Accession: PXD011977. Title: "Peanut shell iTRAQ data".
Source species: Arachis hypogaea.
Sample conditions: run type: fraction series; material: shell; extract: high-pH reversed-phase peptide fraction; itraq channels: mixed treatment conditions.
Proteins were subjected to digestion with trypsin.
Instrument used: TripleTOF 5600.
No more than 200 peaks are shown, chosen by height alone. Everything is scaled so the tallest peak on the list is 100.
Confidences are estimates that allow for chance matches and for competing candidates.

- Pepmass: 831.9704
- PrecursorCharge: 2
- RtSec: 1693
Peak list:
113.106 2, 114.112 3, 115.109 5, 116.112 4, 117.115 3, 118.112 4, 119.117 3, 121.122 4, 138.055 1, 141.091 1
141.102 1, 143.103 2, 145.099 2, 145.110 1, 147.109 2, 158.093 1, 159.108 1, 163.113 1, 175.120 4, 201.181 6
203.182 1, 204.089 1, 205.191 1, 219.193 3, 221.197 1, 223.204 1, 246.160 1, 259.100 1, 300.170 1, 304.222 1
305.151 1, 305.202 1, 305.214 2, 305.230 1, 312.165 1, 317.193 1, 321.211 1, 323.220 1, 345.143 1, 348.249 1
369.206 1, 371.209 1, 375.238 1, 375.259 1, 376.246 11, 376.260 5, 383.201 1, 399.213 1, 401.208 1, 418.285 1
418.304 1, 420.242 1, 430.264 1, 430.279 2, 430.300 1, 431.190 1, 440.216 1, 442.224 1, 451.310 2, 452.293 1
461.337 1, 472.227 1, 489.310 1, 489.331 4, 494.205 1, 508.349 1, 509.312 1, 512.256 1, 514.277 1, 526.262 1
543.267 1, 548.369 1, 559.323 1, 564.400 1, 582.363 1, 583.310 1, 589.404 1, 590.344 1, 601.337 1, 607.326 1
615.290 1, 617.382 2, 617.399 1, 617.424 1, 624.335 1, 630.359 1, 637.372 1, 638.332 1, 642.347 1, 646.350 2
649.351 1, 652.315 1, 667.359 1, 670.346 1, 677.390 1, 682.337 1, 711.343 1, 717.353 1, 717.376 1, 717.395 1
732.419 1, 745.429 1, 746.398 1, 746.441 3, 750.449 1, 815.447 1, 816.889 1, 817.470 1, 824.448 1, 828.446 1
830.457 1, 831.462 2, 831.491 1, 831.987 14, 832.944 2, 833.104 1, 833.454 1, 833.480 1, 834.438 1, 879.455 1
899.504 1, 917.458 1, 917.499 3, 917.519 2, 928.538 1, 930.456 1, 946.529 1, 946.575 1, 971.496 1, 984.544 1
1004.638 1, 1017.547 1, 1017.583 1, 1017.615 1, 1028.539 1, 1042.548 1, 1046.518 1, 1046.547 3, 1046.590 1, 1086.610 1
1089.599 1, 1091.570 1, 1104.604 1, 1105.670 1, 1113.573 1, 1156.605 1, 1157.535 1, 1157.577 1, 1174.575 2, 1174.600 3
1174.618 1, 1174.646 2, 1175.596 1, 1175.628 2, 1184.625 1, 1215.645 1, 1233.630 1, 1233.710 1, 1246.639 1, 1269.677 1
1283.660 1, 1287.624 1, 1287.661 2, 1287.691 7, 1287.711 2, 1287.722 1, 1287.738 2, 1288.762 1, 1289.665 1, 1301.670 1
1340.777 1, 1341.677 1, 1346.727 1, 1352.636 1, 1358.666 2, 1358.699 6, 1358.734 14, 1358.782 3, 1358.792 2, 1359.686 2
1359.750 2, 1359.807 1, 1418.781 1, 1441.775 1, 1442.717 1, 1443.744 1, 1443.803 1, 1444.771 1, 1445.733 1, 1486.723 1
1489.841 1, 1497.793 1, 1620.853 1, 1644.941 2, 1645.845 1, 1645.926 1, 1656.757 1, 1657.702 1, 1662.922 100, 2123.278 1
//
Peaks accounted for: 175.12: y1+, 246.16: y2+, 317.19: y3+, 430.28: y4+, 559.32: y5+, 646.35: y6+, 717.40: y7+, 917.50: y9+, 1046.55: y10+, 1174.60: y11+, 1287.69: y12+, 376.25: b1+, 489.33: b2+, 617.40: b3+, 746.44: b4+, 1017.58: b7+, 1104.60: b8+, 1346.73: b10+, 158.09: y1-NH3+, 300.17: y3-NH3+, 899.50: y9-H2O+, 1028.54: y10-H2O+, 1156.61: y11-H2O+, 1157.58: y11-NH3+, 1269.68: y12-H2O+, 815.45: b5-H2O+, 928.54: b6-H2O+, 1086.61: b8-H2O+, 1215.65: b9-H2O+, 348.25: a1+, 461.34: a2+, 589.40: a3+, 1662.92: parent+, 345.14: int. QES, 305.21: tag ion, 113.11: tag reporter, 114.11: tag reporter, 115.11: tag reporter, 116.11: tag reporter, 117.12: tag reporter, 118.11: tag reporter, 119.12: tag reporter, 121.12: tag reporter, 1175.60: y11+ isotope
Sequences that fit:
1. (itraq8)-ALQESLASELAAR (confidence 0.99)
Modified residues: an iTRAQ 8-plex tag on the N-terminus | Calculated mass: 1661.9255 Da | Error: +0.4 ppm | Intensity explained: 52% | Bond coverage: 11 of 12 | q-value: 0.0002